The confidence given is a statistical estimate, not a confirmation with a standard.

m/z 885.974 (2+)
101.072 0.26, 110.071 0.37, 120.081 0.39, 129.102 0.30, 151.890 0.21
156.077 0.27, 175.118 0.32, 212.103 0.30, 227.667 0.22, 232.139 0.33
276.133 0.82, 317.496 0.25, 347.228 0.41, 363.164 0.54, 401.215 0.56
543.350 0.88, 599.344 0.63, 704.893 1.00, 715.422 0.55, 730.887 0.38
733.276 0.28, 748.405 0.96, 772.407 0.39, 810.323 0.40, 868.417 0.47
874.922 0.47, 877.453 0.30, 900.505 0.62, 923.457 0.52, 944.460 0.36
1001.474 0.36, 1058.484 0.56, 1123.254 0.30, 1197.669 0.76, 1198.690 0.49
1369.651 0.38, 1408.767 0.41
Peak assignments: 101.072 [immonium Q]; 120.081 [immonium F]; 129.102 [y1-H2O]; 212.103 [int PN]; 276.133 [b2]; 347.228 [y3]; 363.164 [b3]; 543.350 [y5]; 599.344 [y10^2+]; 704.893 [y12^2+]; 748.405 [y13^2+]; 877.453 [parent-NH3^2+]; 900.505 [y7]; 1197.669 [y10]; 1408.767 [y12]
Call: FQSPNPTVK[GG]DPVSIK
Estimated confidence: 90%
Modifications: a diglycine remnant of ubiquitin on K9
Calculated mass: 1769.9312 Da
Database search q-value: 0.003
Order taken from the database: F1-Q2, P4-N5, P6-V8, K9-D10, P11-V12, S13-K15

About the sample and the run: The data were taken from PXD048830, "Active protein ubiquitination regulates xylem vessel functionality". The sample originates from Arabidopsis thaliana. The sample: material: seedling; treatment: dexamethasone (DEX); dose: 10 uM; time: 6 h; medium: Murashige and Skoog medium; extract: ubiquitin remnant (K-ε-GG) peptide immunoprecipitation. Proteolysis was carried out with trypsin. MS/MS on Q Exactive Plus, fragmentation by HCD.